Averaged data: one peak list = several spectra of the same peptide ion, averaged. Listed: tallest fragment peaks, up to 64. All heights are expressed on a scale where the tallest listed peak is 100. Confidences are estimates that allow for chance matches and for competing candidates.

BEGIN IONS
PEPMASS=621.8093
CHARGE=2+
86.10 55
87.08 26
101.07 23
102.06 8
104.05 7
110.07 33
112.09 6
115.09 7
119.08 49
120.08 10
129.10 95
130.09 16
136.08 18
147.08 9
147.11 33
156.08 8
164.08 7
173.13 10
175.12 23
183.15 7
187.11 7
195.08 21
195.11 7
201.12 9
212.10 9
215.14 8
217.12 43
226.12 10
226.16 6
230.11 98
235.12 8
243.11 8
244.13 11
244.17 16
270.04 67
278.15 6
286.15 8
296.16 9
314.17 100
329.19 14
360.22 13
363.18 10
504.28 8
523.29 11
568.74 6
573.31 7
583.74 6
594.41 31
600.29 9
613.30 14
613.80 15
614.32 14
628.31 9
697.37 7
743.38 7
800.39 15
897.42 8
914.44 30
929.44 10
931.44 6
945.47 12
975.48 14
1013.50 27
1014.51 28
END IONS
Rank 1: TQVNGGYYGGVK
How sure: 0.99
Alternative assignments: nothing close
Formula: C55H83N15O18
Calculated monoisotopic mass: 1241.6041 Da
Stretches of unproven order: T1-Q2, G6-Y7, G9-V11
Interpreted peaks: Q immonium = 101.07; y1-H2O = 129.10; y1-NH3 = 130.09; Y immonium = 136.08; y1 = 147.11; b2-H2O = 212.10; b2 = 230.11; y4 = 360.22; y5 = 523.29; y7 = 743.38; y8 = 800.39; y9 = 914.44; y10 = 1013.50; y10 M+1 = 1014.51

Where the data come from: The analysed material came from Escherichia coli. Fragmented using HCD.